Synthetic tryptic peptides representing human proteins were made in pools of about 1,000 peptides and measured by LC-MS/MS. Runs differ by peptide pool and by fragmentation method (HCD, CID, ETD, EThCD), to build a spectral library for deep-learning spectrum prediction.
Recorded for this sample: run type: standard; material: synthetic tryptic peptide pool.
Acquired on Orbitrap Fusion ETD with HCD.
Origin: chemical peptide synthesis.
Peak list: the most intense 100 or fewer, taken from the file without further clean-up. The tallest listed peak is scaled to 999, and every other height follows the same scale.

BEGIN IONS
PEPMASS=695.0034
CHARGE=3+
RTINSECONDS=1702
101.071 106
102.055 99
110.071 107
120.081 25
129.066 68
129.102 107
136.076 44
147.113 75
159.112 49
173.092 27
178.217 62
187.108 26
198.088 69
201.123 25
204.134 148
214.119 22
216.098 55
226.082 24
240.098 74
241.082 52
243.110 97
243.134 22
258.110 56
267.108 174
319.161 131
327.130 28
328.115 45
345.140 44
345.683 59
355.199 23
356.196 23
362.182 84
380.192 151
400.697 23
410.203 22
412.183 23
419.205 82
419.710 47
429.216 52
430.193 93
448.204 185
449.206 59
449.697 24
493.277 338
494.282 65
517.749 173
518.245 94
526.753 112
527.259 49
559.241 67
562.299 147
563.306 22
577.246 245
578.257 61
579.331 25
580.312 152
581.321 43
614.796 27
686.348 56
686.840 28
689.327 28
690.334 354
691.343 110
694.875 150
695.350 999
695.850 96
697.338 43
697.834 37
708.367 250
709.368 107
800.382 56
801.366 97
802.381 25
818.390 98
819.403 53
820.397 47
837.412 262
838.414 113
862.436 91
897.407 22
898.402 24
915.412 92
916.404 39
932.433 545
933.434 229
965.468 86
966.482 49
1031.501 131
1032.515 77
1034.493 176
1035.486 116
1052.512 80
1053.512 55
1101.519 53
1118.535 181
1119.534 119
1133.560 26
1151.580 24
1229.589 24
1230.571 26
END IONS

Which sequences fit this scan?
HELLSQEQSVNQLEEDGK (prob. 0.99)

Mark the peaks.
y1 = 147.113, y2 = 204.134, y3 = 319.161, y4 = 448.204, y5 = 577.246, y6 = 690.334, y7 = 818.390, y8 = 932.433, y9 = 1031.501, y10 = 1118.535, b2 = 267.108, b3 = 380.192, b4 = 493.277, b5 = 580.312, b6 = 708.367, b7 = 837.412, b7^2 = 419.205, b8 = 965.468, b9^2 = 526.753, b10 = 1151.580, b12^2 = 697.338, y1-H2O = 129.102, y2-NH3 = 187.108, y4-H2O = 430.193, y5-H2O = 559.241, y7-H2O = 800.382, y7-NH3 = 801.366, y7-H2O^2 = 400.697, y8-NH3 = 915.412, y11-H2O^2 = 614.796, b3-H2O = 362.182, b5-H2O = 562.299, b7-H2O^2 = 410.203, b9-H2O = 1034.493, b9-H2O^2 = 517.749, b10-H2O = 1133.560, p-NH3^3 = 689.327, SQ-H2O internal = 198.088, LS internal = 201.123, VN internal = 214.119, SQ internal = 216.098, QE-H2O internal = 240.098, NQ internal = 243.110, EL internal = 243.134, QE internal = 258.110, SQE-H2O internal = 327.130, SQE internal = 345.140, NQL internal = 356.196, QSVN internal = 429.216, immonium Q = 101.071, immonium E = 102.055, immonium H = 110.071, b7^2 isotope = 419.710, y4 isotope = 449.206, b4 isotope = 494.282, b9-H2O^2 isotope = 518.245, b9^2 isotope = 527.259, b5-H2O isotope = 563.306, y5 isotope = 578.257, b5 isotope = 581.321, y6 isotope = 691.343, b12^2 isotope = 697.834, b6 isotope = 709.368, y7-NH3 isotope = 802.381, y7 isotope = 819.403, y7 2nd isotope = 820.397, b7 isotope = 838.414, y8-NH3 isotope = 916.404, y8 isotope = 933.434, b8 isotope = 966.482, y9 isotope = 1032.515, b9-H2O isotope = 1035.486, y10 isotope = 1119.534

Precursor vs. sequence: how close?
The m/z should be 695.0028 in theory, so the error is +0.9 ppm.

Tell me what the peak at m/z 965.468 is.
m/z 965.468 is b8: the first 8 residues (HELLSQEQ), charge 1+.

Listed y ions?
y1, y2, y3, y4, y5, y6, y7, y8, y9 and y10.